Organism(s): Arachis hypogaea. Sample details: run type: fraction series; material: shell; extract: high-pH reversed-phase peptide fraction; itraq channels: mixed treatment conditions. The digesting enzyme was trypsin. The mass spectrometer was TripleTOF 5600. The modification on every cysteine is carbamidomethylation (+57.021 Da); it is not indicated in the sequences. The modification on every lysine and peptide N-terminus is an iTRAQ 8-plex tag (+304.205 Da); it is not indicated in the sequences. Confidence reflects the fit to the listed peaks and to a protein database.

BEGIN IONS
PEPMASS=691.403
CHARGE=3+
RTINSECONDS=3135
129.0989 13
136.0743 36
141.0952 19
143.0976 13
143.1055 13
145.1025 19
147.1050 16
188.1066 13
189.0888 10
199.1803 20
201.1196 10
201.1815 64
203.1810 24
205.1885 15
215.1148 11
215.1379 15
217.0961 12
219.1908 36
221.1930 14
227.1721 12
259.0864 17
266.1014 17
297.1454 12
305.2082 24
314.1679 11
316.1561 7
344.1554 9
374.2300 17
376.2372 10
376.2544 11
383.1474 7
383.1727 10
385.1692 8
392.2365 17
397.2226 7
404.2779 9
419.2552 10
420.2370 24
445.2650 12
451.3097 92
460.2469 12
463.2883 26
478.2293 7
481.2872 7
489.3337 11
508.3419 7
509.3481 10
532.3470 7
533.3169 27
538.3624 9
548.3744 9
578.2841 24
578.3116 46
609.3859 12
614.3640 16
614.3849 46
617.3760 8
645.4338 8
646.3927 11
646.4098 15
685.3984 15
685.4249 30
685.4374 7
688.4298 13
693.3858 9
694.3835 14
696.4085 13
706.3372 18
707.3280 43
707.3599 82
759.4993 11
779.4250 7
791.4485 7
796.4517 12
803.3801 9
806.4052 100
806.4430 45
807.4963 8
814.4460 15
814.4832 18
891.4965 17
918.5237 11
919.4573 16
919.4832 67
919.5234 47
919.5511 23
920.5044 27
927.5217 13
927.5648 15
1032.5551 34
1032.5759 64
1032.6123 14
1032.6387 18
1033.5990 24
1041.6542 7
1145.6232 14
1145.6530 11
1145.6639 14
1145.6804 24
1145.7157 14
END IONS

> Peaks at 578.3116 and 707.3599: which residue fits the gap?
Taking the difference yields 129.0483, in agreement with glutamate (E), residue mass 129.0426.

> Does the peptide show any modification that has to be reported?
Yes, list deamidation on N3.

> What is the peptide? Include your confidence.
{"SAN(+0.98)EVLLIIEAYK": "99%"}

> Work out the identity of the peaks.
136.07 = immonium Y, 314.17 = int IEA, 445.27 = b(2)-H2O, 451.31 = y(1), 463.29 = b(2), 578.31 = b(3), 614.38 = y(2), 685.40 = precursor-H2O^3, 685.42 = y(3), 707.36 = b(4), 796.45 = y(4)-H2O, 806.41 = b(5), 814.45 = y(4), 1032.58 = b(7), 1145.66 = b(8)